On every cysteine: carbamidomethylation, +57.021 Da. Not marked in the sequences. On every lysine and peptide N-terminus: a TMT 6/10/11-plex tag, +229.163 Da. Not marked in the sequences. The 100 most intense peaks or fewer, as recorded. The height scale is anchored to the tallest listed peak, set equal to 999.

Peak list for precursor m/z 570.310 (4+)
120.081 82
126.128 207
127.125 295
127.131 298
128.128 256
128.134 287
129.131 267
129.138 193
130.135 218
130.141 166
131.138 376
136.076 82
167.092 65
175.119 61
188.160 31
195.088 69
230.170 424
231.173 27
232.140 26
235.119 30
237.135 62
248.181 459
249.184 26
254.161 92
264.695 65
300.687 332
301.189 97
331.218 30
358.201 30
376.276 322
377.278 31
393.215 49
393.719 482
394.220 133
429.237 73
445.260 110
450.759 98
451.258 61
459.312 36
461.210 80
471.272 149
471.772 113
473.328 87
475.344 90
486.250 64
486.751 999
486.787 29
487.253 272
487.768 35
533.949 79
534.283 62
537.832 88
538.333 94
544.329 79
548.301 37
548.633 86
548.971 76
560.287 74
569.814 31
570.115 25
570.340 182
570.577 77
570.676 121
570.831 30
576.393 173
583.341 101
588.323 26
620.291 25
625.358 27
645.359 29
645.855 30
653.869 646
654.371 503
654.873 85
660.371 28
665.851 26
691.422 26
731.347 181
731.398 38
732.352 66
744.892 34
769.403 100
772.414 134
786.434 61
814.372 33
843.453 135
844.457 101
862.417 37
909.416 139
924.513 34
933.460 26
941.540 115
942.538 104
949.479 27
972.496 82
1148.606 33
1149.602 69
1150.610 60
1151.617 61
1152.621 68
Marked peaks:
y1	376.276
y2	475.344
y3	576.393
y4	691.422
y9^2	653.869
y13^3	560.287
b3^2	300.687
b5	786.434
b5^2	393.719
b6^2	429.237
b7	972.496
b7^2	486.751
y9-NH3^2	645.359
b3-NH3	583.341
b5-NH3	769.403
internal PR	254.161
internal PRQYAD	731.347
Y immonium	136.076
intact tag	230.170
reporter ion	126.128
reporter ion	127.125
reporter ion	127.131
reporter ion	128.128
reporter ion	128.134
reporter ion	129.131
reporter ion	129.138
reporter ion	130.135
reporter ion	130.141
reporter ion	131.138
intact tag+i	231.173
b3^2+i	301.189
y1+i	377.278
b5^2+i	394.220
b7^2+i	487.253
y9-NH3^2+i	645.855
y9^2+i	654.371
y9^2+2i	654.873
internal PRQYAD+i	732.352
Match: RVDADADPRQYADTVK 0.99
Modifications: only the fixed ones
Calculated monoisotopic mass: 2277.2119 Da
Intensity explained: 65%
Protein's organism: Homo sapiens
Neutral mass: 2277.211 Da
Order taken from the database: R1-D3, A4-D5, P8-A12

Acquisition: Organism(s): Homo sapiens. Conditions of this sample: material: lung tissue; clinical group: never-smoker lung adenocarcinoma without EGFR or ALK alteration; extract: tryptic peptides, high-pH reversed-phase fraction, global proteome; fraction: 4. Protein cleavage by trypsin. The instrument was Q Exactive, and the fragmentation method was HCD.